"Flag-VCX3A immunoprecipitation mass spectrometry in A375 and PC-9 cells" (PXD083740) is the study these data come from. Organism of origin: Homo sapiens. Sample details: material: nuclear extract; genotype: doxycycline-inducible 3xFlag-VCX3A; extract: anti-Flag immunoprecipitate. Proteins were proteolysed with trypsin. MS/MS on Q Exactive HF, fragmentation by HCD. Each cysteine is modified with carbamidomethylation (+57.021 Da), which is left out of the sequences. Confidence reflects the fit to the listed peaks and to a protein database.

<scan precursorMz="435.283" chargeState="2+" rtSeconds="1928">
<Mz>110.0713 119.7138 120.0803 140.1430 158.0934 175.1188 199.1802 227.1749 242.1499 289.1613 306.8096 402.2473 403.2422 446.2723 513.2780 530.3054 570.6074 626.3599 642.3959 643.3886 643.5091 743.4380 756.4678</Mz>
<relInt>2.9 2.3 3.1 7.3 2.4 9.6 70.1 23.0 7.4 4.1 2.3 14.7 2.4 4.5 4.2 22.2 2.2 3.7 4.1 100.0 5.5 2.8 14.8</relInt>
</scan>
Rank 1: IILQLNR, 0.90
Calculated monoisotopic mass: 868.5494 Da | Bond coverage: 6 of 6 | Protein match: Caspase recruitment domain-containing protein 19 (CARD19, Q96LW7) | Protein's organism: Homo sapiens | Observed mass: 868.551 Da
Peak labels: y5 at 643.3886; a2 at 199.1802; b2 at 227.1749; y4 at 530.3054; y6 at 756.4678; y3 at 402.2473; y1 at 175.1188; int LQ at 242.1499; y4-NH3 at 513.2780; y2 at 289.1613; y5-NH3 at 626.3599; y1-NH3 at 158.0934